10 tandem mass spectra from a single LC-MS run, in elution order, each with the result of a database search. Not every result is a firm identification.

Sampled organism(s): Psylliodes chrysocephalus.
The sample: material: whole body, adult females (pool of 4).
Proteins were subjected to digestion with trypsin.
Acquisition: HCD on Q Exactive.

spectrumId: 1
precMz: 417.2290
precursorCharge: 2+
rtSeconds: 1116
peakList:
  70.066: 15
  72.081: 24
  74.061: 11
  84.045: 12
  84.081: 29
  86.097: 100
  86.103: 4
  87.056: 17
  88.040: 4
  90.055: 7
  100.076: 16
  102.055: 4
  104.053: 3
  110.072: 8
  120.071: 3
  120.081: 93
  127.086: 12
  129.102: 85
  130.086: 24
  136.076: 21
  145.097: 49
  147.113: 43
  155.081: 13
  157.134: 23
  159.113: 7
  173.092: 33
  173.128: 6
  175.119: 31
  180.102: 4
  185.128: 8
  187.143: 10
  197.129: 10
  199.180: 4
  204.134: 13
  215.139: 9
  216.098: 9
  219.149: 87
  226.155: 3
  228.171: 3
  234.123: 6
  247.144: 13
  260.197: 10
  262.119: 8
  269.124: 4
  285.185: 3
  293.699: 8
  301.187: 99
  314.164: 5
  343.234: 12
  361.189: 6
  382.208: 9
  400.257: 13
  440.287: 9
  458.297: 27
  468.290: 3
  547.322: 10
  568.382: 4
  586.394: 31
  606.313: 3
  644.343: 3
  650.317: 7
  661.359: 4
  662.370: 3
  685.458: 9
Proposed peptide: unidentified

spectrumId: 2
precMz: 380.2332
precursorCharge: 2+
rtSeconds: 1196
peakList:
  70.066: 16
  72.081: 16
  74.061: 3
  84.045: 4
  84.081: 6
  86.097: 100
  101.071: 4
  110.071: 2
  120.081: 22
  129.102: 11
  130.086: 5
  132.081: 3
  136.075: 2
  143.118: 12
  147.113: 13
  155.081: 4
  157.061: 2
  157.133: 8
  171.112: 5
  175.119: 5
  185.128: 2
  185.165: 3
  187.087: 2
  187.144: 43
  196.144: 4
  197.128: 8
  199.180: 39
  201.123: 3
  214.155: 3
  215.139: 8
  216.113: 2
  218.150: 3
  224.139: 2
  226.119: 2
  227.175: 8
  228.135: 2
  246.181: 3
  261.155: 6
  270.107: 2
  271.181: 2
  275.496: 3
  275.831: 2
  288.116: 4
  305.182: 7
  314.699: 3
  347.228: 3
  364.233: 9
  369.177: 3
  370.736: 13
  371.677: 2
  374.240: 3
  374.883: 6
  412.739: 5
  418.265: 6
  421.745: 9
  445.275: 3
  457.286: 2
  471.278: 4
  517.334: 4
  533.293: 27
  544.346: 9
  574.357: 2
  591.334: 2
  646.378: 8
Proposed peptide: LLGETVK (prob. 0.55); alternatively LLDITGK (prob. 0.20)
More than one sequence is compatible with the scan.
Matched peaks, taking the likeliest candidate: 72.081 [imm. V]; 74.061 [imm. T]; 84.045 [imm. E-H2O]; 84.081 [imm. K-NH3]; 86.097 [imm. L/I]; 129.102 [y(1)-H2O]; 130.086 [y(1)-NH3]; 143.118 [internal-LG-CO]; 147.113 [y(1)]; 171.112 [internal-LG]; 199.180 [a(2)]; 201.123 [internal-TV]; 227.175 [b(2)]; 246.181 [y(2)]; 347.228 [y(3)]; 533.293 [y(5)]; 646.378 [y(6)]

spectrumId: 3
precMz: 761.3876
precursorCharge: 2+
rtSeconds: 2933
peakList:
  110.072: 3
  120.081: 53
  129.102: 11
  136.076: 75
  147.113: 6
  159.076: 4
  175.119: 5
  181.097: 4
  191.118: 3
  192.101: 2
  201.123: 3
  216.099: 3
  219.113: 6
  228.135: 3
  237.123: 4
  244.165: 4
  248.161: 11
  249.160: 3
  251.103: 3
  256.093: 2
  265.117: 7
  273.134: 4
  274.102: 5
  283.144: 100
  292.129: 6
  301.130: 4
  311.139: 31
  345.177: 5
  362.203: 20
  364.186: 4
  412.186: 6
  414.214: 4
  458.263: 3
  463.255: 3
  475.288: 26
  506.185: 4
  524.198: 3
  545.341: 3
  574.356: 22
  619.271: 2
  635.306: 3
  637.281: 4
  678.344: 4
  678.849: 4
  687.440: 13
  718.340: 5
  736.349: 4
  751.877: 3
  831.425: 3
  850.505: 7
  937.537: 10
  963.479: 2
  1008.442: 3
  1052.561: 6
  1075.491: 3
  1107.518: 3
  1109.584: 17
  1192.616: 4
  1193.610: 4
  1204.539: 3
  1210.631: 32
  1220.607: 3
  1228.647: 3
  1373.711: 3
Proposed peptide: unassigned

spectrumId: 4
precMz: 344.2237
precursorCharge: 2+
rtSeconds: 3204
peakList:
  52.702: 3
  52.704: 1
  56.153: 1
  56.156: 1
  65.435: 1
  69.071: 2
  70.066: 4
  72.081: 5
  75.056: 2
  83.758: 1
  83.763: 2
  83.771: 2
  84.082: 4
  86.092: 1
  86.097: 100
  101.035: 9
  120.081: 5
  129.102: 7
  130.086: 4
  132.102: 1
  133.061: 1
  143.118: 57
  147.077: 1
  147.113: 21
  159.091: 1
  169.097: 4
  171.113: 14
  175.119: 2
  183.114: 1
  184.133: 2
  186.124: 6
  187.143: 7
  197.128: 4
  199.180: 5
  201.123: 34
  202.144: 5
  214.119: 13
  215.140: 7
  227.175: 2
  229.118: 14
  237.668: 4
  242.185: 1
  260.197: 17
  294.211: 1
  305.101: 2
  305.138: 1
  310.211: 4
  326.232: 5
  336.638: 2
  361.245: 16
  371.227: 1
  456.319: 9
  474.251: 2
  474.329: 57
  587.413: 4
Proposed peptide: no peptide assigned

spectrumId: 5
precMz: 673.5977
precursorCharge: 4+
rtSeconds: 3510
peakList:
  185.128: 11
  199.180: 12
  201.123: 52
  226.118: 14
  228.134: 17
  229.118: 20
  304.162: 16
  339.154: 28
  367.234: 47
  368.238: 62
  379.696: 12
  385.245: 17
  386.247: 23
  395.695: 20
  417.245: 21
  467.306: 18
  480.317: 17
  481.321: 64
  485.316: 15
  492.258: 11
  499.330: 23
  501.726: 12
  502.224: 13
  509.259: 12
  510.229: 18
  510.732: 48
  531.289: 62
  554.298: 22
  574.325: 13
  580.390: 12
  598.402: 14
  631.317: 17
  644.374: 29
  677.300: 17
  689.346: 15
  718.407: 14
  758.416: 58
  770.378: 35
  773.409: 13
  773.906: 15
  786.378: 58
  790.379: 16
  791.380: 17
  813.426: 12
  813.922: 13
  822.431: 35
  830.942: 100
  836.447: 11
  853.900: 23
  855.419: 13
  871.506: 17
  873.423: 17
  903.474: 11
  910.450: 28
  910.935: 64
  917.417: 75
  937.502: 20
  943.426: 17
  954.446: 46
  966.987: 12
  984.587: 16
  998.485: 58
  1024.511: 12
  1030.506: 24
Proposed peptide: no confident match

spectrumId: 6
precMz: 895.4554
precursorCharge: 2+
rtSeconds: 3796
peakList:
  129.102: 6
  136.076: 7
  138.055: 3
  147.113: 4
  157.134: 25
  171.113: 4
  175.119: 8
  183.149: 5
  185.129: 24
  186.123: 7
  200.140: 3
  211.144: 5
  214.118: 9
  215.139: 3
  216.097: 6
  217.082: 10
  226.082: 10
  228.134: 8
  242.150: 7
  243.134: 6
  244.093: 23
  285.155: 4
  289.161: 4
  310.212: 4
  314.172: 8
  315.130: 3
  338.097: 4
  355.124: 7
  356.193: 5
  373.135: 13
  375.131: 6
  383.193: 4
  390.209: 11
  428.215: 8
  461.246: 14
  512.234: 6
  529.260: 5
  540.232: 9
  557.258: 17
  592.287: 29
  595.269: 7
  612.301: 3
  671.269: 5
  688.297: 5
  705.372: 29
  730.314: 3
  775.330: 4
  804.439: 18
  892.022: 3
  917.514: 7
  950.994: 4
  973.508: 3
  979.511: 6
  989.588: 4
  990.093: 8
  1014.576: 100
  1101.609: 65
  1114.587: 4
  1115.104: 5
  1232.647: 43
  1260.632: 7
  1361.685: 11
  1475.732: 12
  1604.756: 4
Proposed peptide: not identified
Part of the spectrum fits: ALENEMSPIVIMATNR (2+, m/z 894.95): 175.119 [y(1)]; 185.129 [b(2)]; 289.161 [y(2)]; 314.172 [b(3)]; 390.209 [y(3)]; 428.215 [b(4)]; 461.246 [y(4)]; 557.258 [b(5)]; 592.287 [y(5)]; 688.297 [b(6)]; 705.372 [y(6)]; 775.330 [b(7)]; 804.439 [y(7)]; 1014.576 [y(9)]; 1101.609 [y(10)]; 1232.647 [y(11)]; 1361.685 [y(12)]; 1475.732 [y(13)]

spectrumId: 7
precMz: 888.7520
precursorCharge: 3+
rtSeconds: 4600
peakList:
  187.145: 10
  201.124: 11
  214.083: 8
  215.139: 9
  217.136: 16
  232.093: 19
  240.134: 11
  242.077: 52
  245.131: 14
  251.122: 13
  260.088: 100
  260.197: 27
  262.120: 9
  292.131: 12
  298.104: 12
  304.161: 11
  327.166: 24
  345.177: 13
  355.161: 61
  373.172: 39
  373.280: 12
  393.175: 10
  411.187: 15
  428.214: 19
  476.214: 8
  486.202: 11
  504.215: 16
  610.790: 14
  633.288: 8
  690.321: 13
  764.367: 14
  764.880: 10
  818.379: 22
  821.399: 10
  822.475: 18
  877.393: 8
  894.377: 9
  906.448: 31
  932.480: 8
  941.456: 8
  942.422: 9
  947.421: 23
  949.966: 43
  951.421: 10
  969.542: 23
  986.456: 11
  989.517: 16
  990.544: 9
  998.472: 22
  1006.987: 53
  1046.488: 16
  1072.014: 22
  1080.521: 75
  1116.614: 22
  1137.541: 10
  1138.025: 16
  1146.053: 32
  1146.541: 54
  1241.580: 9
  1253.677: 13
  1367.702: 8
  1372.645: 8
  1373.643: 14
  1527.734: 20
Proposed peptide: DGSLMFNSGNIC(+57.02)NHFFSTNFLIK picked at isotope +1 (prob. 0.90)
Matched peaks: 187.145 [y(3)++]; 201.124 [internal-SL]; 217.136 [internal-LM-CO]; 232.093 [a(3)]; 242.077 [b(3)-H2O]; 245.131 [internal-LM]; 260.088 [b(3)]; 260.197 [y(2)]; 262.120 [internal-FN]; 345.177 [a(4)]; 355.161 [b(4)-H2O]; 373.172 [b(4)]; 373.280 [y(3)]; 486.202 [b(5)-H2O]; 504.215 [b(5)]; 764.367 [y(12)++]; 822.475 [y(7)]; 906.448 [y(15)++]; 941.456 [y(16)-NH3++]; 949.966 [y(16)++]; 969.542 [y(8)]; 998.472 [y(17)-NH3++]; 1006.987 [y(17)++]; 1072.014 [y(18)-NH3++]; 1080.521 [y(18)++]; 1116.614 [y(9)]; 1137.541 [y(19)-NH3++]; 1146.053 [y(19)++]; 1253.677 [y(10)]; 1367.702 [y(11)]; 1527.734 [y(12)]

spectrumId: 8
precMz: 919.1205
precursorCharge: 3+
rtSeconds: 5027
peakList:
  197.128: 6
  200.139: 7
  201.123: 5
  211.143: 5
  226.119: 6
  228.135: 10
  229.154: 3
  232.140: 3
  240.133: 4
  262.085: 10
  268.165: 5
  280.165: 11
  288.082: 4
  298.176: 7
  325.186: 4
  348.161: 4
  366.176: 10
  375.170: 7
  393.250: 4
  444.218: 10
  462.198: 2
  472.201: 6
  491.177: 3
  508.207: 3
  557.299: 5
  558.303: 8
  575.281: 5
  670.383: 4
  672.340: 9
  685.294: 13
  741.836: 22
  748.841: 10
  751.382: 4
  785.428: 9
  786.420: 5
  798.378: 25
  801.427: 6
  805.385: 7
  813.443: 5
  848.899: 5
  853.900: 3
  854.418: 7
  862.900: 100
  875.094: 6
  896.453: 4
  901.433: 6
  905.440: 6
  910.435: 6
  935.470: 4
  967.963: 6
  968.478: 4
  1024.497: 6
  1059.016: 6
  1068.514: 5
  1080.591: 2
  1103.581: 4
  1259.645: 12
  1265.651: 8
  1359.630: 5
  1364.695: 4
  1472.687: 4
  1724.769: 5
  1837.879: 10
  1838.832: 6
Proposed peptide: DIHSDC(+57.02)NIREELLEIPLSLM(+15.99)NLD (prob. 0.90)
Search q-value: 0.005 | Source protein: ABC-2 type transporter transmembrane domain-containing protein (PSYICH_LOCUS1658, A0A9P0CIN6) | Protein's organism: Psylliodes chrysocephalus
Matched peaks: 200.139 [internal-NI-CO]; 201.123 [a(2)]; 211.143 [internal-IP]; 228.135 [internal-NI]; 262.085 [internal-M(+15.99)N]; 280.165 [internal-PLS-H2O]; 298.176 [internal-PLS]; 348.161 [internal-SLM(+15.99)]; 366.176 [b(3)]; 375.170 [internal-LM(+15.99)N]; 462.198 [internal-SLM(+15.99)N]; 491.177 [y(4)-NH3]; 508.207 [y(4)]; 672.340 [internal-PLSLM(+15.99)N]; 685.294 [b(11)++]; 741.836 [b(12)++]; 798.378 [b(13)++]; 853.900 [b(14)-H2O++]; 862.900 [b(14)++]; 901.433 [y(8)-NH3]; 910.435 [b(15)-H2O++]; 967.963 [b(16)++]; 1059.016 [b(18)-H2O++]; 1837.879 [b(15)]

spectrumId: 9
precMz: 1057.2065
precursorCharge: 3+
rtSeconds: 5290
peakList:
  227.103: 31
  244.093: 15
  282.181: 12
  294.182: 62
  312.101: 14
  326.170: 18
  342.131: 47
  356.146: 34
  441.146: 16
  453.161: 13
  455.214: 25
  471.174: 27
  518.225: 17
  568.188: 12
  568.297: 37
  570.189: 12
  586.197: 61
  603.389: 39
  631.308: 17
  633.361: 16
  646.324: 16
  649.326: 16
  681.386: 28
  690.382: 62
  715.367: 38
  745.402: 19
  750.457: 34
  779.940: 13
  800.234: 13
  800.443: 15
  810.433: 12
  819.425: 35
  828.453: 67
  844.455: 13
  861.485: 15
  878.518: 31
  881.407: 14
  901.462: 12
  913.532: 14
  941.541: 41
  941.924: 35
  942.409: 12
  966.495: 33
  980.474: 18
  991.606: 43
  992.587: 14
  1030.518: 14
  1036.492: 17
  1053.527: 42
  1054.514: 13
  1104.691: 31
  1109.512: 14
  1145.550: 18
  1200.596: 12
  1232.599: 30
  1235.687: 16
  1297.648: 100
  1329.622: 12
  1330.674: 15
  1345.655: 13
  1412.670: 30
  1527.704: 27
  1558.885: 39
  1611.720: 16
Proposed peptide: ISVC(+57.02)GSISSYNSINEPEDILIQFPLVFK (prob. 0.90)
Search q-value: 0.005 | Source protein: Prostaglandin reductase 1 (PSYICH_LOCUS2883, A0A9P0G8T5) | Protein's organism: Psylliodes chrysocephalus
Matched peaks: 282.181 [b(3)-H2O]; 294.182 [y(2)]; 342.131 [internal-PED]; 356.146 [internal-EPE]; 455.214 [internal-PEDI]; 471.174 [internal-EPED]; 568.297 [internal-PEDIL]; 603.389 [y(5)]; 681.386 [internal-PEDILI]; 750.457 [y(6)]; 779.940 [y(13)++]; 844.455 [y(14)++]; 861.485 [y(7)-NH3]; 878.518 [y(7)]; 991.606 [y(8)]; 1036.492 [b(10)-H2O]; 1104.691 [y(9)]; 1558.885 [y(13)]; 1611.720 [b(15)]

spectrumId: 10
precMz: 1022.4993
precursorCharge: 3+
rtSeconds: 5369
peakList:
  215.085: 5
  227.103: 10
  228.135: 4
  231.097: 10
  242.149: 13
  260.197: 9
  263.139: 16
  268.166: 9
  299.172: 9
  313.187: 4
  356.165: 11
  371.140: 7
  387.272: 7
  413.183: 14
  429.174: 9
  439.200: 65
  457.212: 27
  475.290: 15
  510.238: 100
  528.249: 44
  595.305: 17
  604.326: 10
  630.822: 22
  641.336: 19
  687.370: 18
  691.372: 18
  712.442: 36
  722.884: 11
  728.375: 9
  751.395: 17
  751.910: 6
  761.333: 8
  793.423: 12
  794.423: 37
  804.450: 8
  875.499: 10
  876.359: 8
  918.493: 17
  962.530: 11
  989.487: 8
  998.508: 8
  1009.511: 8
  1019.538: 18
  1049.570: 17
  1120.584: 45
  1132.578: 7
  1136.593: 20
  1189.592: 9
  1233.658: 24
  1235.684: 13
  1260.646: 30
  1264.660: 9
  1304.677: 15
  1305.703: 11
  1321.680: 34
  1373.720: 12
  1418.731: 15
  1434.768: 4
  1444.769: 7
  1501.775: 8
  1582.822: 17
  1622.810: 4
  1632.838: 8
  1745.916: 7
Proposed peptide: unassigned